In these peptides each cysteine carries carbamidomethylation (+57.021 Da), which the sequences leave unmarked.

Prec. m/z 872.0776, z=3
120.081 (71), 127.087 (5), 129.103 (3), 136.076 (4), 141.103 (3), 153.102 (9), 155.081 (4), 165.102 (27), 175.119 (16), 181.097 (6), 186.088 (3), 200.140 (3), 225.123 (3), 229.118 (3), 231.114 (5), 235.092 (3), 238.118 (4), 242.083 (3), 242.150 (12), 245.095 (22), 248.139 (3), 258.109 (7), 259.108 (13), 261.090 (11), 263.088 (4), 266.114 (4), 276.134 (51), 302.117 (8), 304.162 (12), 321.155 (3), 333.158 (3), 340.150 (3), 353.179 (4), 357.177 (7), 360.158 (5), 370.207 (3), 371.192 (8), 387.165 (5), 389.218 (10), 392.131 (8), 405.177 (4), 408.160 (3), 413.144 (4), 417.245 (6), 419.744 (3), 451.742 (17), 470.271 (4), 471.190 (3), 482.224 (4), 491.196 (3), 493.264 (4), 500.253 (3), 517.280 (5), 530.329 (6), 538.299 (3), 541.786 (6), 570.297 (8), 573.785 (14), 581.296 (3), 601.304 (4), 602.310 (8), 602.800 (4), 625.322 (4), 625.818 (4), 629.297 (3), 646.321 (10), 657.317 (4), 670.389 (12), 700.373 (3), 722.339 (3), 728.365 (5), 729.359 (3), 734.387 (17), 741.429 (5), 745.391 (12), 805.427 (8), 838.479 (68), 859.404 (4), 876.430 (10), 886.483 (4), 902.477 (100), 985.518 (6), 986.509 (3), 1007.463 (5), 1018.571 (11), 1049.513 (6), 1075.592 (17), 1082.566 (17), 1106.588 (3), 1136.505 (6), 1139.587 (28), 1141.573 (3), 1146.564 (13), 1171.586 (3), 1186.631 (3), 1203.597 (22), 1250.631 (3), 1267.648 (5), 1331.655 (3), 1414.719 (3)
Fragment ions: [(175.12, "y1 +R"), (304.16, "y2 +E"), (417.25, "y3 +I"), (530.33, "y4 +L"), (734.39, "y6 +GM[+15.9949]"), (805.43, "y7 +A"), (902.48, "y8 +P"), (451.74, "y8^2+"), (1049.51, "y9 +M[+15.9949]"), (1146.56, "y10 +P"), (573.79, "y10^2+"), (1203.60, "y11 +G"), (1331.66, "y12 +Q"), (276.13, "b2 +FQ"), (389.22, "b3 +L"), (517.28, "b4 +Q"), (646.32, "b5 +E"), (745.39, "b6 +V"), (876.43, "b7 +M"), (1007.46, "b8 +M"), (1136.51, "b9 +E"), (670.39, "y6-CH4SO"), (741.43, "y7-CH4SO"), (838.48, "y8-CH4SO"), (419.74, "y8-CH4SO^2+"), (985.52, "y9-CH4SO"), (1082.57, "y10-CH4SO"), (541.79, "y10-CH4SO^2+"), (1139.59, "y11-CH4SO"), (1267.65, "y12-CH4SO"), (657.32, "y12-H2O^2+"), (1414.72, "y13-CH4SO"), (259.11, "b2-NH3"), (500.25, "b4-NH3"), (629.30, "b5-NH3"), (728.37, "b6-NH3"), (859.40, "b7-NH3"), (248.14, "a2"), (127.09, "int. GP-CO"), (155.08, "int. GP"), (186.09, "int. QG"), (229.12, "int. EV"), (231.11, "int. VM"), (235.09, "int. MM-CO"), (242.15, "int. QL"), (245.10, "int. PM[+15.9949]"), (258.11, "int. QE"), (261.09, "int. ME"), (263.09, "int. MM"), (302.12, "int. GPM[+15.9949]"), (333.16, "int. FQG"), (353.18, "int. LQE-H2O"), (357.18, "int. QEV"), (360.16, "int. EVM"), (370.21, "int. QLQ"), (371.19, "int. LQE"), (387.17, "int. EFQ-H2O"), (392.13, "int. MME"), (405.18, "int. EFQ"), (408.16, "int. MEF"), (120.08, "imm(F)")]
Top candidate: FQLQEVMMEFQGPM[+15.9949]PAGM[+15.9949]LIER
Conf.: almost certain
Chemical formula: C114H180N28O34S4 | Precursor error: +0.4 ppm | Matched intensity: 80% | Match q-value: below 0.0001 | Neutral mass: 2613.211 Da

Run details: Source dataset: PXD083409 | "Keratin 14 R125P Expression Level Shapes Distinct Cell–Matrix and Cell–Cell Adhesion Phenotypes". In terms of species, the sample is from Homo sapiens. Conditions of this sample: material: integrin adhesion complexes from keratinocytes; time: 72 h culture; extract: DTBP-crosslinked integrin adhesion complex isolation, in-gel trypsin digestion. Proteolysis: trypsin. The mass spectrometer used for acquisition was Q Exactive HF.